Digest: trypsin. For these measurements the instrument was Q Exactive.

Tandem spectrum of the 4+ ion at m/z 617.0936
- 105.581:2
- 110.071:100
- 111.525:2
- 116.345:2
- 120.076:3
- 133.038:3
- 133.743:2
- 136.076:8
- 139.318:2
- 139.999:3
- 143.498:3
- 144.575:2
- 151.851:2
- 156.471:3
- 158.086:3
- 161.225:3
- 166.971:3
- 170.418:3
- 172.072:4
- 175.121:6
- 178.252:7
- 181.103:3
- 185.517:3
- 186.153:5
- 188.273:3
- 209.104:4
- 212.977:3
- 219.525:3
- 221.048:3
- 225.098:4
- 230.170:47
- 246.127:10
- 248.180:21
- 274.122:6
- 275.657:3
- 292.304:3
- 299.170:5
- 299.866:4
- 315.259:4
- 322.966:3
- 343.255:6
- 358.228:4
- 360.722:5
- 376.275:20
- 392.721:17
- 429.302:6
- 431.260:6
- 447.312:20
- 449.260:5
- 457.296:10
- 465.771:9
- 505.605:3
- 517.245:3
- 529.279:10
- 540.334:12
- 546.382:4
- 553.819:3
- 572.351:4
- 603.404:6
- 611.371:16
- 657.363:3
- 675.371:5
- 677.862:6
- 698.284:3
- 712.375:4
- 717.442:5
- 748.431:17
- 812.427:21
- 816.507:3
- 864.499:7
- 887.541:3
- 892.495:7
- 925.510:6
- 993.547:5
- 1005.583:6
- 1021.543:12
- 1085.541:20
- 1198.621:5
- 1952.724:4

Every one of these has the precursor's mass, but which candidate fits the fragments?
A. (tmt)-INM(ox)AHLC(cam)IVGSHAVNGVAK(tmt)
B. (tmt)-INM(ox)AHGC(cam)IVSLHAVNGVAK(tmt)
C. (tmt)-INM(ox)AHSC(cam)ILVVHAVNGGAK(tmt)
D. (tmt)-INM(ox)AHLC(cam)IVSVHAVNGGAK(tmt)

A
Match counts for b and y ions: 15 for A, 11 for B, 6 for C and 9 for D.

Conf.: 99%
Assigned peaks:
m/z 110.071: imm H
m/z 172.072: int NG
m/z 209.104: int AH
m/z 225.098: int SH
m/z 230.170: cleaved tag
m/z 246.127: int LC(cam)-28
m/z 274.122: int LC(cam)
m/z 315.259: a1
m/z 343.255: b1
m/z 376.275: y1
m/z 429.302: a2
m/z 447.312: y2
m/z 457.296: b2
m/z 540.334: b3-64
m/z 546.382: y3
m/z 603.404: y4
m/z 611.371: b4-64
m/z 657.363: b4-18
m/z 675.371: b4
m/z 677.862: b10^2
m/z 712.375: b11-18^2
m/z 717.442: y5
m/z 748.431: b5-64
m/z 812.427: b5
m/z 816.507: y6
m/z 887.541: y7
m/z 925.510: b6
m/z 1021.543: b7-64
m/z 1085.541: b7
m/z 1198.621: b8